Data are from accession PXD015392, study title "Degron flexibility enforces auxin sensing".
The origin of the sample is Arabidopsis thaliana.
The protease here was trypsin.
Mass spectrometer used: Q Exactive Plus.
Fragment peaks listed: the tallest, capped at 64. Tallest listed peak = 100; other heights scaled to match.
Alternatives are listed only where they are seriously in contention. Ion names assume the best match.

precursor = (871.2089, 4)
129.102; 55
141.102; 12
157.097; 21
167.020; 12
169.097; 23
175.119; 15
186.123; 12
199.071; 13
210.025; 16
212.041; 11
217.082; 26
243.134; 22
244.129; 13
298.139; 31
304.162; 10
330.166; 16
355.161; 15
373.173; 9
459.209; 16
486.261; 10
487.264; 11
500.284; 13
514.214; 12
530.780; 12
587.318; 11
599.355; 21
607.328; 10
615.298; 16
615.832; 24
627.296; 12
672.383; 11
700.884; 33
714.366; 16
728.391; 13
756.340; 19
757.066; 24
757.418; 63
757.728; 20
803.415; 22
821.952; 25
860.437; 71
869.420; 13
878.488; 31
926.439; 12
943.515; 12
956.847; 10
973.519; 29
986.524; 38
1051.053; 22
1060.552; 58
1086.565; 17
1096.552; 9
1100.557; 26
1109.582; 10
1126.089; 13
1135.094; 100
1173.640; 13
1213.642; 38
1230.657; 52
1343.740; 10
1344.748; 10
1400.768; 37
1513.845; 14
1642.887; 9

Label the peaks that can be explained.
| m/z | ion |
|---|---|
| 129.10 | a(2) |
| 141.10 | int(PA-CO) |
| 157.10 | b(2) |
| 169.10 | int(PA) |
| 175.12 | y(1) |
| 186.12 | int(GK) |
| 199.07 | int(SE-H2O) |
| 217.08 | int(SE) |
| 243.13 | int(EL) |
| 244.13 | b(3) |
| 298.14 | int(PAE) |
| 304.16 | y(2) |
| 330.17 | int(SEL) |
| 355.16 | b(4)-H2O |
| 373.17 | b(4) |
| 459.21 | int(SELE) |
| 486.26 | b(5) |
| 487.26 | y(9)++ |
| 514.21 | int(PAESE) |
| 530.78 | y(10)++ |
| 587.32 | y(11)++ |
| 607.33 | b(12)++ |
| 615.30 | b(6) |
| 615.83 | y(12)++ |
| 627.30 | int(PAESEL) |
| 700.88 | y(14)++ |
| 714.37 | b(7) |
| 728.39 | y(6)-H2O |
| 757.07 | y(22)+++ |
| 803.42 | y(7) |
| 821.95 | y(16)++ |
| 860.44 | y(8) |
| 878.49 | y(17)++ |
| 973.52 | y(9) |
| 986.52 | b(10) |
| 1051.05 | y(20)++ |
| 1060.55 | y(10) |
| 1086.57 | y(21)++ |
| 1100.56 | b(11) |
| 1126.09 | y(22)-H2O++ |
| 1135.09 | y(22)++ |
| 1173.64 | y(11) |
| 1213.64 | b(12) |
| 1230.66 | y(12) |
| 1343.74 | y(13) |
| 1344.75 | y(13) isotope |
| 1400.77 | y(14) |
| 1513.85 | y(15) |
| 1642.89 | y(16) |

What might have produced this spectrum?
1) GVSELEVGKSNLPAESELELGLGLSLGGGAWKER | very strong